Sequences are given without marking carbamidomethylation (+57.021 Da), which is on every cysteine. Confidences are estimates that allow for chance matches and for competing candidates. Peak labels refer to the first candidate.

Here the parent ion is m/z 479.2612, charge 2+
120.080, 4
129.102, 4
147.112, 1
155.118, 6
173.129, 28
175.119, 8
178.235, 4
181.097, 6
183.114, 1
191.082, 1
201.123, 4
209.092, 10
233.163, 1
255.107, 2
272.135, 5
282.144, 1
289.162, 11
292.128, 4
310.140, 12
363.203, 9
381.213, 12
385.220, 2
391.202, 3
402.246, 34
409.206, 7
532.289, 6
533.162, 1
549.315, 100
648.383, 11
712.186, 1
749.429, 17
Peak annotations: {"y1": 175.119, "y2": 289.162, "y3": 402.246, "y4": 549.315, "y5": 648.383, "y6": 749.429, "b2": 209.092, "b3": 310.140, "b4": 409.206, "y2-NH3": 272.135, "y3-NH3": 385.220, "y4-NH3": 532.289, "b2-H2O": 191.082, "b3-H2O": 292.128, "b4-H2O": 391.202, "a2": 181.097, "a3": 282.144, "a4": 381.213, "TV-CO internal": 173.129, "TV-H2O internal": 183.114, "TV internal": 201.123, "F immonium": 120.080}
Best match: (pyro)-QPTVFLNR
Posterior probability: 0.99
Alternative assignments: -
Error: -0.1 ppm | Share of listed intensity explained: 91% | Bond coverage: 6 of 7

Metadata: Species listed for the study: Spodoptera frugiperda and Trichoplusia ni. The sample: strain: High Five; material: cells; extract: tryptic peptides, high pH reversed-phase prefractionated; method: MaxQuant Andromeda peak list, HCD FTMS. Proteolytic enzyme: trypsin. Fragments with a clear isotope pattern were recalculated as singly charged ions.